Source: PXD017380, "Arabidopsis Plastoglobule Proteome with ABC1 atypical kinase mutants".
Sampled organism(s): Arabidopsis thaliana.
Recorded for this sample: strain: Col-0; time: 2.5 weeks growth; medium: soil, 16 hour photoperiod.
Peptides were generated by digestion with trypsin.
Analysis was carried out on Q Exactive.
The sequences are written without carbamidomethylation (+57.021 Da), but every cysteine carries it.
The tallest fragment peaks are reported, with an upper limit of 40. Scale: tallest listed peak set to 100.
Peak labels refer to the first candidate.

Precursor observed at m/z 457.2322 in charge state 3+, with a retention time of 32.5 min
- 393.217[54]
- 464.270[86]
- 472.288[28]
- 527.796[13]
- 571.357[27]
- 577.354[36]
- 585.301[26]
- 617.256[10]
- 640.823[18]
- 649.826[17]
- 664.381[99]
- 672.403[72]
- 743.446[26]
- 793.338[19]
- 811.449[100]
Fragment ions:
393.217,y3
464.270,y4
527.796,y9++
577.354,y5
585.301,y10++
640.823,y11-H2O++
649.826,y11++
664.381,y6
793.338,b7
811.449,y7
Best hit: AEDDKFSLAFAR, probability 0.99
Calculated mass: 1368.6674 Da
Matched intensity: 74%
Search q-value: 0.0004
Measured neutral mass: 1368.675 Da